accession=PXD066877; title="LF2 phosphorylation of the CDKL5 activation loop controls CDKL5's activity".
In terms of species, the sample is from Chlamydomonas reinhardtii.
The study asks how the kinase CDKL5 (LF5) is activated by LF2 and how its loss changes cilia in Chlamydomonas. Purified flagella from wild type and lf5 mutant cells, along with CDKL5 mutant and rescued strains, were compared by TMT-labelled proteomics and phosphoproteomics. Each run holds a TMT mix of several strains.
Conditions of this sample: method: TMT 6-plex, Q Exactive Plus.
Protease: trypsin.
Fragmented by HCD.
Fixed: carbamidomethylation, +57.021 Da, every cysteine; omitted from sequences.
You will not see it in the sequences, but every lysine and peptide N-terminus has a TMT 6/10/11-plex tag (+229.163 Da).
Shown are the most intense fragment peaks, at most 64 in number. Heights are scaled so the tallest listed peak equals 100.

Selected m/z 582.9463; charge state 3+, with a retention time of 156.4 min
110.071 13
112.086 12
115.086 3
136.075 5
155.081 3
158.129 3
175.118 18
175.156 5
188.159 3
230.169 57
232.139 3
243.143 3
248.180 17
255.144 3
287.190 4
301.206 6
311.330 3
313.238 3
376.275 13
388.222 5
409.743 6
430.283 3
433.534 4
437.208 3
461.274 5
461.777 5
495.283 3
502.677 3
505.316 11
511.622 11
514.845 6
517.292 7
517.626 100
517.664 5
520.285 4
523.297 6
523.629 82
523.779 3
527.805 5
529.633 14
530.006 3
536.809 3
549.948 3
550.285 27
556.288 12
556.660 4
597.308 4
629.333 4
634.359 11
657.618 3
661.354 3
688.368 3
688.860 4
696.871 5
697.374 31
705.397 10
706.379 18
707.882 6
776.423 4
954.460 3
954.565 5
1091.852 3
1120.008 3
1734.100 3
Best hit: GS(+79.97)RPPS(+79.97)AAEEK - high, 90%
Formula: C62[13C]8H119N17[15N]2O28P2; Calculated monoisotopic mass: 1745.8156 Da; Precursor error: +0.8 ppm; Bonds covered: 5 of 10; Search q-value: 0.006; From protein: Uncharacterized protein (CHLRE_03g161550v5, A8IFZ1); Residues: 493-503; Species: Chlamydomonas reinhardtii; Observed mass: 1745.817 Da
What each peak is:
- 376.275: y1 +K
- 505.316: y2 +E
- 634.359: y3 +E
- 705.397: y4 +A
- 287.190: b1 +G
- 688.368: y4-NH3
- 520.285: y8-H3PO4++
- 437.208: b6-H3PO4++
- 550.285: precursor-H3PO4+++
- 112.086: imm(R-NH3)
- 230.169: whole tag